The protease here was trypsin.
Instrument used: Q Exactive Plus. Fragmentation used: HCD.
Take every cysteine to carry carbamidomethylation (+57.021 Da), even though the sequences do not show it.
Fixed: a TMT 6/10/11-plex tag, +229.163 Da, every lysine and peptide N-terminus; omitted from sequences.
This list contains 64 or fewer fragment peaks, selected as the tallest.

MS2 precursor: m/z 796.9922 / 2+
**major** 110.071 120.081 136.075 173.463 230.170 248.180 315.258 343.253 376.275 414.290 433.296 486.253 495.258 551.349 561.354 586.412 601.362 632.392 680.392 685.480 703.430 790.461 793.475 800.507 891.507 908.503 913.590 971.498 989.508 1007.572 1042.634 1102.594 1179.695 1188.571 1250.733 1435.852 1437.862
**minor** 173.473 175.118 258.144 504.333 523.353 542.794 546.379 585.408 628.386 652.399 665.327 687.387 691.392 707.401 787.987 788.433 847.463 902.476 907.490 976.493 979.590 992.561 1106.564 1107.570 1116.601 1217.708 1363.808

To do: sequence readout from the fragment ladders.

Since the precursor at m/z 796.9922 has charge 2+, its neutral mass is 1591.970 Da.

From a start of water plus a proton (19.018), the y ions read from the C-terminal end:
y1 376.275: +357.257 = K(+229.16)
y3 586.412: +210.137 = a gap consistent with L/I + P
y4 685.480: +99.068 = V
y5 800.507: +115.027 = D
y6 913.590: +113.083 = L/I
y7 1042.634: +129.044 = E
y8 1179.695: +137.061 = H
y9 1250.733: +71.038 = A
Gap from the last y ion to MH+: 342.24 = L/I with the terminal +229.16

b series, N-terminal residue first, counted from a proton (1.007):
b1 343.253: +342.246 = L/I with the terminal +229.16
b2 414.290: +71.037 = A
b3 551.349: +137.059 = H
b4 680.392: +129.043 = E
b5 793.475: +113.083 = L/I
b6 908.503: +115.028 = D
b7 1007.572: +99.069 = V
b9 1217.708: +210.136 = a gap consistent with L/I + P
What is left from the last b ion to MH+ less water: 357.26 = K(+229.16)

So far the sequence reads LAHELDV(210.136 Da)K, with masses in place of the unread parts. Each L may be isoleucine.

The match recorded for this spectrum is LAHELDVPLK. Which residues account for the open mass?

Gap 210.136 -> PL (210.137)
Calculated mass 1591.970 Da; observed 1591.970 Da.

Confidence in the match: confident
Fragment ions:
376.275: y1+
586.412: y3+
685.480: y4+
800.507: y5+
913.590: y6+
1042.634: y7+
1179.695: y8+
1250.733: y9+
343.253: b1+
414.290: b2+
551.349: b3+
680.392: b4+
793.475: b5+
908.503: b6+
1007.572: b7+
1217.708: b9+
315.258: a1+
523.353: a3+
652.399: a4+
787.987: parent-H2O++
110.071: H immonium
230.170: intact tag